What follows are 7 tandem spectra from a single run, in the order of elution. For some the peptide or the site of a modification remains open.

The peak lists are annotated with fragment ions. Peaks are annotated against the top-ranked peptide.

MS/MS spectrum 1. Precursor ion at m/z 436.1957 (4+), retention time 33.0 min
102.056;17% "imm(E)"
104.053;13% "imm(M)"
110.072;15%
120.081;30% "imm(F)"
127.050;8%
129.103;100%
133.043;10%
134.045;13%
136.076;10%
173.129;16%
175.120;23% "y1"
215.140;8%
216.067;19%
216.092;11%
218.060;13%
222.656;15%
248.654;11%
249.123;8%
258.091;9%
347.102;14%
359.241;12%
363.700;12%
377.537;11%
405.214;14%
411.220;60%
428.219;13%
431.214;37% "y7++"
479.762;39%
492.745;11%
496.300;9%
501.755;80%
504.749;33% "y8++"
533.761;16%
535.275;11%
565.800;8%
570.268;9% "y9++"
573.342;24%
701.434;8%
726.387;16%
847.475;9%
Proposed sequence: NSQGSEMFGDDDKRR (fairly confident, 90%)

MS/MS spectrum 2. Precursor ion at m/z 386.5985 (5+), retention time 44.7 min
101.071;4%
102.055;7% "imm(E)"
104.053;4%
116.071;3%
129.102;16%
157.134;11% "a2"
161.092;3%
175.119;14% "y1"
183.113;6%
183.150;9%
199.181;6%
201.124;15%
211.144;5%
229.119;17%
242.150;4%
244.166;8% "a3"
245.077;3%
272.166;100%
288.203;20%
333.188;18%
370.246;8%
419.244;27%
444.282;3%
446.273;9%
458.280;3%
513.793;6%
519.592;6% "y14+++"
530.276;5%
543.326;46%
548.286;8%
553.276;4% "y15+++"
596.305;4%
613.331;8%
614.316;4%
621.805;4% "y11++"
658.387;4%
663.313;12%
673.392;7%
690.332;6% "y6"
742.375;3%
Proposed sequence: ALSTGEKGFGYKGSSFHR (fairly confident, 90%)
Further peaks fit a co-eluting peptide: KQLQDEMLR/3 at m/z 387.54, with y2 = 288.203, b3 = 370.246, y3 = 419.244, y4 = 548.286, b5 = 613.331, y5 = 663.313, b6 = 742.375

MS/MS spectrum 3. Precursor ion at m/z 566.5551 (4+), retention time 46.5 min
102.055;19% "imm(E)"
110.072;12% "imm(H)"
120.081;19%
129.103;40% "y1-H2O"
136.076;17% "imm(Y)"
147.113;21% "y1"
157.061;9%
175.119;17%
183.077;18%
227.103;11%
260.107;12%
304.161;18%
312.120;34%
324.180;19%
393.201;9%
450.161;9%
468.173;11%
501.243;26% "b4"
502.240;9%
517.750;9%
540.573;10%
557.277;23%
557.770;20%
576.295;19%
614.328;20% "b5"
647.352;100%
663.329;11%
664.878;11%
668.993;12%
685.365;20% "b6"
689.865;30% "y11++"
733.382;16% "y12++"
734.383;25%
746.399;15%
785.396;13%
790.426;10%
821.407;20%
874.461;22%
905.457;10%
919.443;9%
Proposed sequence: DRTQIALSPNNHEVHIYKK (fairly confident, 90%)

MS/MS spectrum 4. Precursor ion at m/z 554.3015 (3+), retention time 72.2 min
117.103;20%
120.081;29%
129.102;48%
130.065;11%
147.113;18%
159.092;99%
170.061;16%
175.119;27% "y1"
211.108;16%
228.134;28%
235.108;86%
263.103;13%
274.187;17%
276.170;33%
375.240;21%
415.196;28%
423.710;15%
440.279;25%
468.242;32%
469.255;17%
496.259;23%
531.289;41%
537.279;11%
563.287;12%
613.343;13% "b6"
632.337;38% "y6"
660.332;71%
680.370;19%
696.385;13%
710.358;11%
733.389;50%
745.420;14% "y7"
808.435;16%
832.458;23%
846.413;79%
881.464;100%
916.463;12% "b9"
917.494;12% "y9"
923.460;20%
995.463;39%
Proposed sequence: RGGLQTMTALGIDTAR (fairly confident, 90%)

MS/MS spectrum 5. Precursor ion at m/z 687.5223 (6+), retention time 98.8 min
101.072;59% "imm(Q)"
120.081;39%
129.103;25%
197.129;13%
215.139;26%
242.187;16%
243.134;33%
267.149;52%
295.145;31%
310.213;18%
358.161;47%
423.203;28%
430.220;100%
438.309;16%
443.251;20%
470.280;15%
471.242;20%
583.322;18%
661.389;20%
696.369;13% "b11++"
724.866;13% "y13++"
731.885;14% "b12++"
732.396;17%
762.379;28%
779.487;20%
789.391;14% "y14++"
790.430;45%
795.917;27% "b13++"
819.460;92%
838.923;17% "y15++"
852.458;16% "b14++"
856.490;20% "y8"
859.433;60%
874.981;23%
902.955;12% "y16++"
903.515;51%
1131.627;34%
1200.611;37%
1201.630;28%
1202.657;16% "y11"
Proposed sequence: KVHEEEIRELQAQLQEQQVQVEMDMSKPDLTAALR (fairly confident, 90%)
Further peaks fit a co-eluting peptide: FFQPVLKPMLPPDAFQGK/3 at m/z 687.37, with b2 = 295.145, b3 = 423.203, y7 = 762.379, y8 = 859.433, y11 = 1200.611

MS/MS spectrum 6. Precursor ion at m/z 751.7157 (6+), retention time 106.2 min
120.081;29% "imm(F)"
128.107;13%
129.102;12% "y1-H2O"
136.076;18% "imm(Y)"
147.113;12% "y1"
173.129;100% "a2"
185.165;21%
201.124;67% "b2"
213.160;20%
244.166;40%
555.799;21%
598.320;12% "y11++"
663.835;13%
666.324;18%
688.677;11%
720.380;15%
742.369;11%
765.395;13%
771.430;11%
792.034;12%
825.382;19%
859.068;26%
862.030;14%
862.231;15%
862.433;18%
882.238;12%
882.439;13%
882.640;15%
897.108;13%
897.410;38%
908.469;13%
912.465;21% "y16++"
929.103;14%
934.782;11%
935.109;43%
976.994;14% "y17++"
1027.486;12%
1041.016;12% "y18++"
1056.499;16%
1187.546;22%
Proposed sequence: VTGEDPYPHKFHVDISLTQFIQEYSHLQPGDHLTDVTLK (tentative, 60%)

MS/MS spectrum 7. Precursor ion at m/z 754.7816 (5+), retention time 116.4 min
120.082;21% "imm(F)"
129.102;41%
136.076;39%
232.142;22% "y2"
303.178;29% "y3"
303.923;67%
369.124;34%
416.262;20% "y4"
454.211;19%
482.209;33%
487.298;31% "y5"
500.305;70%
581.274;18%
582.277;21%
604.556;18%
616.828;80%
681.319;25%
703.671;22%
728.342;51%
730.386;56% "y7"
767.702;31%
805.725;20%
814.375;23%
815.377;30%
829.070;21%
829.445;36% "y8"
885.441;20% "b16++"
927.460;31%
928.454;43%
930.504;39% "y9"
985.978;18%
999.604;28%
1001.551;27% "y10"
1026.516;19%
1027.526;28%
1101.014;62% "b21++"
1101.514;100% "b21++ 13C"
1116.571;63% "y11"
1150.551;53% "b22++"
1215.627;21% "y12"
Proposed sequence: KMKPEFESAAEVLHGDAESSGVLAAVDATVNEALAGR (fairly confident, 90%)

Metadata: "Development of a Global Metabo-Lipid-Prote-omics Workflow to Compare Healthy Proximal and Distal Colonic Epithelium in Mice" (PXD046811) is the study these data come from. The sample is from Mus musculus. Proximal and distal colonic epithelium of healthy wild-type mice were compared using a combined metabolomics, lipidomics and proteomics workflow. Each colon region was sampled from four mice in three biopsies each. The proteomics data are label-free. Conditions of this sample: genotype: wild type; health: healthy. Digested with trypsin. The spectra come from Q Exactive HF-X, and fragmentation was by HCD.